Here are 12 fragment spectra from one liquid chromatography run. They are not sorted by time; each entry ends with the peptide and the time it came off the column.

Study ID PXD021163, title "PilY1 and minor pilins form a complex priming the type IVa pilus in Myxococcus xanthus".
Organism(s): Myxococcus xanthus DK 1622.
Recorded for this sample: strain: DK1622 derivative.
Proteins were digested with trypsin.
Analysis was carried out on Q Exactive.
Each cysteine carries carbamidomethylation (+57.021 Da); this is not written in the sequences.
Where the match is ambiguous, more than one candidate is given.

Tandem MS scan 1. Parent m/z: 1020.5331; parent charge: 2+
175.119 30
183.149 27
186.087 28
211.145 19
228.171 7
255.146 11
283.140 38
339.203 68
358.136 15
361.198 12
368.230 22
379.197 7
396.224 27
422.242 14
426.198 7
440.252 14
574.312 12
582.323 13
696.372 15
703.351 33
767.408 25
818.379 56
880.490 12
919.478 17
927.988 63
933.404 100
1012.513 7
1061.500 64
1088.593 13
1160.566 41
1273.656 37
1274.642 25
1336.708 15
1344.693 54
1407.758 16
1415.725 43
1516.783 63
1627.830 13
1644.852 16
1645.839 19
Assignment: ANPLQTAALVKNDEDVWR
Confidence in the match: secure
Also possible: none close
Annotated peaks: 175.119: y1, 183.149: PL-CO internal, 186.087: b2, 211.145: PL internal, 228.171: VK internal, 255.146: a3, 283.140: b3, 339.203: PLQ internal, 361.198: y2, 368.230: a4, 379.197: b4-NH3, 396.224: b4, 440.252: PLQT internal, 582.323: PLQTAA internal, 696.372: b7, 767.408: b8, 880.490: b9, 919.478: y16-NH3++, 927.988: y16++, 933.404: y7, 1061.500: y8, 1160.566: y9, 1273.656: y10, 1336.708: b13, 1344.693: y11, 1415.725: y12, 1516.783: y13
Retention time: 64.4 min

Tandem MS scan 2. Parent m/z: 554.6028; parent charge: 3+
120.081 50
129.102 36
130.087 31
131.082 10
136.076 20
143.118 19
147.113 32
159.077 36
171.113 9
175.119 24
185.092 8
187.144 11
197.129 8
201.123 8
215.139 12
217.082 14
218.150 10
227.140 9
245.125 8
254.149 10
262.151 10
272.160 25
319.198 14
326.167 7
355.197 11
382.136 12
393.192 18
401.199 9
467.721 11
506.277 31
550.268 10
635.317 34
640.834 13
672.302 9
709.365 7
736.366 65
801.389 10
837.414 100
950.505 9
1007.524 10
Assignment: DEHLRAPDFFDTAK
Confidence in the match: secure
Also possible: none close
Annotated peaks: 120.081: imm. F, 129.102: y1-H2O, 130.087: y1-NH3, 147.113: y1, 201.123: y2-NH3, 217.082: a2, 218.150: y2, 319.198: y3, 326.167: b5++, 382.136: b3, 401.199: b7-H2O++, 467.721: b8++, 640.834: y11++, 672.302: b11++, 709.365: y12++
Retention time: 53.9 min

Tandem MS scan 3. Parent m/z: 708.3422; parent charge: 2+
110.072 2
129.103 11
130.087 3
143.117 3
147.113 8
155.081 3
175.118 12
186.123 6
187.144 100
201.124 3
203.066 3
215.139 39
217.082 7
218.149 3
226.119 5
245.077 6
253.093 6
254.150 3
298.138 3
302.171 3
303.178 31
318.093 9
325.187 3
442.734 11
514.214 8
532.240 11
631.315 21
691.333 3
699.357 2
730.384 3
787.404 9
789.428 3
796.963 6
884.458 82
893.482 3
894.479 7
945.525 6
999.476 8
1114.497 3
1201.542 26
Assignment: TLSDDPGVVNDQR
Confidence in the match: secure
Also possible: none close
Annotated peaks: 155.081: PG internal, 175.118: y1, 187.144: a2, 201.124: LS internal, 203.066: SD internal, 215.139: b2, 254.150: PGV internal, 302.171: b3, 303.178: y2, 318.093: SDD internal, 442.734: y8++, 514.214: b5-H2O, 631.315: y5, 730.384: y6, 787.404: y7, 884.458: y8, 999.476: y9, 1201.542: y11
Retention time: 25.5 min

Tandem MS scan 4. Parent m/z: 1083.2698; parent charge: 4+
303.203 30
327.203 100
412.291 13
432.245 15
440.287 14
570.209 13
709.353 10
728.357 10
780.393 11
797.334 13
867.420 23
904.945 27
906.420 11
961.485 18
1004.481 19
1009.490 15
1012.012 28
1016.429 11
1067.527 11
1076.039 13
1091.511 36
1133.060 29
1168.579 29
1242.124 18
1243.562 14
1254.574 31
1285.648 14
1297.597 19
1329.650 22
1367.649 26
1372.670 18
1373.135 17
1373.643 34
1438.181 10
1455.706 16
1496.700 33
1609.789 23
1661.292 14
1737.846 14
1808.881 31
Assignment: LVNLGCGTGHPSYVMSSSFANQTIAQIELYSHSANYEVGK
Confidence in the match: secure
Also possible: none close
Annotated peaks: 303.203: y3, 327.203: b3, 412.291: a4, 432.245: y4, 440.287: b4, 709.353: y6, 728.357: b14++, 780.393: y7, 867.420: y8, 904.945: y16++, 961.485: y17++, 1004.481: y9, 1009.490: b10, 1012.012: y18++, 1067.527: y19-NH3++, 1076.039: y19++, 1091.511: y10, 1133.060: y20++, 1168.579: y21++, 1242.124: y22++, 1254.574: y11, 1297.597: y36+++, 1367.649: y12, 1372.670: y25++, 1438.181: y26++, 1455.706: b14, 1496.700: y13, 1609.789: y14, 1661.292: y30++, 1737.846: y15, 1808.881: y16
Retention time: 97.2 min

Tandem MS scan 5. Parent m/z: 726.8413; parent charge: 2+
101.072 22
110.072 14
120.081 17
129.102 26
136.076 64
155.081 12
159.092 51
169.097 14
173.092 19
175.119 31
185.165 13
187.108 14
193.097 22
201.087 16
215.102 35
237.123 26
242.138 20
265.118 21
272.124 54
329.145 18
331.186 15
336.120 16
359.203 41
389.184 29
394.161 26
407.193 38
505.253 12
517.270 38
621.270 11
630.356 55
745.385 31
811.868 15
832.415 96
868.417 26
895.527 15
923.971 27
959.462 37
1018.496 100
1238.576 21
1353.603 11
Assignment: VDGYWSDLGTPSR
Confidence in the match: secure
Also possible: none close
Annotated peaks: 136.076: imm. Y, 159.092: imm. W, 175.119: y1, 187.108: a2, 215.102: b2, 272.124: b3, 336.120: DGY internal, 359.203: y3, 517.270: y5, 621.270: b5, 630.356: y6, 745.385: y7, 832.415: y8, 1018.496: y9, 1238.576: y11, 1353.603: y12
Retention time: 54.3 min

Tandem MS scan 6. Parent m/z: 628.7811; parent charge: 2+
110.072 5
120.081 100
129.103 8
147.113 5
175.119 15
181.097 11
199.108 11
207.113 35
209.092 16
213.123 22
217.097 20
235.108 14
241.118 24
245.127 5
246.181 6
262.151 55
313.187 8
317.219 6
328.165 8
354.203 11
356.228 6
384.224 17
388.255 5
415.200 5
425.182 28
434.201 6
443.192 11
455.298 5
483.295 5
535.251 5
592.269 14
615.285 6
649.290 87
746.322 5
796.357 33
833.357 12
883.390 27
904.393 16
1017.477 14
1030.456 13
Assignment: EPFSFGGTGDSR
Confidence in the match: secure
Also possible: none close
Annotated peaks: 120.081: imm. F, 175.119: y1, 199.108: a2, 207.113: FS-CO internal, 209.092: b2-H2O, 217.097: FS-H2O internal, 235.108: FS internal, 245.127: y2-NH3, 262.151: y2, 434.201: y4, 443.192: b4-H2O, 535.251: y5, 592.269: y6, 649.290: y7, 796.357: y8, 883.390: y9, 1030.456: y10
Retention time: 43.2 min

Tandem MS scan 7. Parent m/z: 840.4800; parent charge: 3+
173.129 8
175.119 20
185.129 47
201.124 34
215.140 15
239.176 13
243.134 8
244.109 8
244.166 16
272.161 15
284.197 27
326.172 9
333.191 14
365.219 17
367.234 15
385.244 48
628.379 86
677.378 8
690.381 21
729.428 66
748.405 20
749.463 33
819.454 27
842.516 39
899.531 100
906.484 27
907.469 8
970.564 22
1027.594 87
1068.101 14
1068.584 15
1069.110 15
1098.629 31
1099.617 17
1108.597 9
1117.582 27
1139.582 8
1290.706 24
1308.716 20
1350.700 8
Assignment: LAVTPPGLPLDFSLAGAGLTPVVSAR
Confidence in the match: secure
Also possible: none close
Annotated peaks: 173.129: VT-CO internal, 175.119: y1, 185.129: b2, 201.124: VT internal, 215.140: LT internal, 272.161: AVT internal, 284.197: b3, 326.172: PLD internal, 333.191: y3, 365.219: y7++, 367.234: b4-H2O, 385.244: b4, 628.379: y6, 729.428: y7, 749.463: b8, 842.516: y8, 899.531: y9, 970.564: y10, 1027.594: y11, 1068.101: y22++, 1098.629: y12, 1290.706: b13-H2O, 1308.716: b13
Retention time: 119.0 min

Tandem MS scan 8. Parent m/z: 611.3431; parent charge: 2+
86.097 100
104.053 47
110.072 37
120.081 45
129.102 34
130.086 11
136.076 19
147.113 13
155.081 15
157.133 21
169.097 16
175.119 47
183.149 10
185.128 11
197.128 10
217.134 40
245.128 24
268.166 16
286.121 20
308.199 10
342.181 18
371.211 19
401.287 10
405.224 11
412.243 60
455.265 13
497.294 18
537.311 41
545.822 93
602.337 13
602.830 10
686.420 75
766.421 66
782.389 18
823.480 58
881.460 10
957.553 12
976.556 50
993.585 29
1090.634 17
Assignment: MPGLHGVELLR
Confidence in the match: secure
Also possible: none close
Annotated peaks: 86.097: imm. L/I, 104.053: imm. M, 110.072: imm. H, 155.081: PG internal, 175.119: y1, 268.166: PGL internal, 286.121: b3, 401.287: y3, 405.224: PGLH internal, 412.243: y7++, 497.294: y9++, 537.311: y10-NH3++, 545.822: y10++, 602.337: parent-H2O++, 602.830: parent-NH3++, 686.420: y6, 823.480: y7, 976.556: y9-NH3, 993.585: y9, 1090.634: y10
Retention time: 57.9 min

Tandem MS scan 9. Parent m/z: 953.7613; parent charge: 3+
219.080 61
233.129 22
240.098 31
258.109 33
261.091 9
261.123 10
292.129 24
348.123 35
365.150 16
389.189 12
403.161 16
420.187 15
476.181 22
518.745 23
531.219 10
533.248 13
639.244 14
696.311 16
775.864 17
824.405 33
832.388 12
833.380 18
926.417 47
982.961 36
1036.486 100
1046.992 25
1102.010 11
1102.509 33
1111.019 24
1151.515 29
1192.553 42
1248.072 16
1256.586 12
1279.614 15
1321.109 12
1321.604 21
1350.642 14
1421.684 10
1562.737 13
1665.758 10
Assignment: SMEQYQQLWDEAAKDPDKYWGDR
Confidence in the match: secure
Also possible: none close
Annotated peaks: 219.080: b2, 240.098: EQ-H2O internal, 258.109: EQ internal, 261.091: ME internal, 292.129: QY internal, 348.123: b3, 420.187: QYQ internal, 476.181: b4, 518.745: y8++, 533.248: y4, 639.244: b5, 696.311: y5, 775.864: y13++, 824.405: y6, 833.380: y14++, 926.417: y15++, 982.961: y16++, 1036.486: y8, 1046.992: y17++, 1102.010: y18-H2O++, 1102.509: y18-NH3++, 1111.019: y18++, 1151.515: y9, 1192.553: y19++, 1256.586: y20++, 1279.614: y10, 1321.109: y21++, 1321.604: y21++ M+1, 1350.642: y11, 1421.684: y12, 1665.758: y14
Retention time: 77.6 min

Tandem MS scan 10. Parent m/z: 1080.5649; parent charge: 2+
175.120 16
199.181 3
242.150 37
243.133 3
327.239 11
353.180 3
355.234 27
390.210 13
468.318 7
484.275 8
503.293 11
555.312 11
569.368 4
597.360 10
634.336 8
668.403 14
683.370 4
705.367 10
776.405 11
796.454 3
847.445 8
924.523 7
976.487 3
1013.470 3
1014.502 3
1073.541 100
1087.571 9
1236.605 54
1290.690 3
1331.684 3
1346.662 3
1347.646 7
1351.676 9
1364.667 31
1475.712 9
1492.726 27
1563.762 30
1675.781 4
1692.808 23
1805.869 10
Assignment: GALLLEAQQYPEAAAMLSQR
Confidence in the match: secure
Also possible: none close
Annotated peaks: 175.120: y1, 242.150: b3, 243.133: LE internal, 327.239: a4, 355.234: b4, 390.210: y3, 468.318: b5, 503.293: y4, 569.368: a6, 597.360: b6, 634.336: y5, 668.403: b7, 705.367: y6, 776.405: y7, 796.454: b8, 847.445: y8, 924.523: b9, 976.487: y9, 1073.541: y10, 1087.571: b10, 1236.605: y11, 1346.662: y12-H2O, 1347.646: y12-NH3, 1364.667: y12, 1475.712: y13-NH3, 1492.726: y13, 1563.762: y14, 1675.781: y15-NH3, 1692.808: y15, 1805.869: y16
Retention time: 87.2 min

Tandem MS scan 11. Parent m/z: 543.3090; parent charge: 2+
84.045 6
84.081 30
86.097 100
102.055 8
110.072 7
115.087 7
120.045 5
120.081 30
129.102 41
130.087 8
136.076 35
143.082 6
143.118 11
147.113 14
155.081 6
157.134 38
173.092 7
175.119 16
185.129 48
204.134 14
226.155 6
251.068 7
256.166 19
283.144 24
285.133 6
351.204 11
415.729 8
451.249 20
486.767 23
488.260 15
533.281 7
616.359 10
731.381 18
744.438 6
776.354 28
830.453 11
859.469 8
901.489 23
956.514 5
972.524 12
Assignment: IAAVDKHFGK
Confidence in the match: secure
Also possible: none close
Annotated peaks: 84.081: imm. K-NH3, 86.097: imm. L/I, 110.072: imm. H, 115.087: AA-CO internal, 120.081: imm. F, 129.102: y1-H2O, 130.087: y1-NH3, 143.082: AA internal, 147.113: y1, 157.134: a2, 185.129: b2, 204.134: y2, 256.166: b3, 285.133: HF internal, 351.204: y3, 415.729: y7++, 451.249: y8++, 486.767: y9++, 488.260: y4, 616.359: y5, 731.381: y6, 830.453: y7, 901.489: y8, 972.524: y9
Retention time: 14.7 min

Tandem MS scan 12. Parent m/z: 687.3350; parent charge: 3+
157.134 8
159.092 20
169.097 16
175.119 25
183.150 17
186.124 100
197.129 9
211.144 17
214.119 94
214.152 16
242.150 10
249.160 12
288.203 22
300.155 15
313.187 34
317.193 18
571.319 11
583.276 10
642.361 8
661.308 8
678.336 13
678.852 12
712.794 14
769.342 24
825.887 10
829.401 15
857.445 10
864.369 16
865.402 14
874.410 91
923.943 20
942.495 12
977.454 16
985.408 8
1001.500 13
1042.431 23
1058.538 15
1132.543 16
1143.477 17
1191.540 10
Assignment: NVVPLLGSHTGPCAQGCHR
Confidence in the match: secure
Also possible: none close
Annotated peaks: 175.119: y1, 183.150: PL-CO internal, 186.124: a2, 197.129: VP internal, 211.144: PL internal, 214.119: b2, 313.187: b3, 583.276: y16+++, 712.794: y13++, 769.342: y14++, 825.887: y15++, 865.402: y16-H2O++, 874.410: y16++, 923.943: y17++, 985.408: y8, 1042.431: y9, 1143.477: y10
Retention time: 38.6 min